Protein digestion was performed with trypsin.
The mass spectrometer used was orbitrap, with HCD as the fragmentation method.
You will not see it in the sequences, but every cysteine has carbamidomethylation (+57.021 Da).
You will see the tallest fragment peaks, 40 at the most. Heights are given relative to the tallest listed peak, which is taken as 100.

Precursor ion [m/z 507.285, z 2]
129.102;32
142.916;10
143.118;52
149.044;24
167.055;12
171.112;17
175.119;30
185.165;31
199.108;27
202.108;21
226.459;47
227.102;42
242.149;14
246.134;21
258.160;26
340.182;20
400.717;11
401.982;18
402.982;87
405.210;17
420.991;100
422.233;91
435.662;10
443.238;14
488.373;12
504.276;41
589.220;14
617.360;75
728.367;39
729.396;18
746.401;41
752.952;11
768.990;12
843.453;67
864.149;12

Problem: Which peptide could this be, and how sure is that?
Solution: AVPELVTER
Estimated confidence: very strong
Alternative assignments: none close

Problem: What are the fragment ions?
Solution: y1 (175.119), y3 (405.210), y4 (504.276), y5 (617.360), y6 (746.401), y7 (843.453), y7^2 (422.233), b2 (171.112), a2 (143.118)

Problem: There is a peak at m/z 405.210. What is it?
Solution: The ion at m/z 405.210 is y3, corresponding to the last 3 residues (TER), charge 1+.